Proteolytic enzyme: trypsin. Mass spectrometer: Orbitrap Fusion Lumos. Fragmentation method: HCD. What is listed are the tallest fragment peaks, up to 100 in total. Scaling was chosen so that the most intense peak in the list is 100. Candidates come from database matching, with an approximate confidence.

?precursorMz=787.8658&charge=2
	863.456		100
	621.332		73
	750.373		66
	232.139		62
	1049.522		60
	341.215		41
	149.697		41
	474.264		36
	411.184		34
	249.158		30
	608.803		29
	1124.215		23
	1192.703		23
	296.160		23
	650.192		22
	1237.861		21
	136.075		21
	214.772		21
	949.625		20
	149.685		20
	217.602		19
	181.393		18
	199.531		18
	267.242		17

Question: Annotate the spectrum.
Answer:
232.139,y(2) +GR
474.264,y(4) +LE
621.332,y(5) +F
750.373,y(6) +E
863.456,y(7) +L
1049.522,y(9) +GE
296.160,b(3) +(pyro)-QAL
411.184,b(4) +D

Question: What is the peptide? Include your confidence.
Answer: (pyro)-QALDDGELEFLEGR
Probability: 99%

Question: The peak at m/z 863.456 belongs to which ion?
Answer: Identity of m/z 863.456: y(7) - the last 7 residues (LEFLEGR), charge 1+.